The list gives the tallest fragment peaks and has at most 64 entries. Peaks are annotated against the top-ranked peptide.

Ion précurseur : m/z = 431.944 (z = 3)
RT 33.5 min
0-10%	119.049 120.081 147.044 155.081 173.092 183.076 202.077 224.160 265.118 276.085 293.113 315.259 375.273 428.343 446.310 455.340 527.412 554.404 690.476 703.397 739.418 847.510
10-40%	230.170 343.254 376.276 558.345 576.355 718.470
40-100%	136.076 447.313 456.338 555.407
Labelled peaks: 136.076 [immonium Y]; 224.160 [y2²⁺]; 230.170 [tag ion]; 265.118 [internal-YE-CO]; 293.113 [internal-YE]; 315.259 [a1]; 343.254 [b1]; 376.276 [y1]; 428.343 [a2]; 447.313 [y2]; 456.338 [b2]; 527.412 [a3]; 555.407 [b3]; 558.345 [y3-H2O]; 576.355 [y3]; 690.476 [a4]; 718.470 [b4]; 739.418 [y4]; 847.510 [b5]
Call: (+229.16)-LLVYEAK(+229.16)
Probability correct: 0.98
Elemental formula: C56[13C]8H106N10[15N]2O15; Calculated monoisotopic mass: 1292.8110 Da; Bonds covered: 6 of 6

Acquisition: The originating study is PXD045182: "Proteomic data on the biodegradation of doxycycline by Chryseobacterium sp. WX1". Sample species: Chryseobacterium sp. P567. The sample: strain: WX1; material: cells; time: 24 h; medium: doxycycline degradation medium. Protein digestion was performed with trypsin. Fragmentation by HCD; spectra measured on Orbitrap Exploris 480.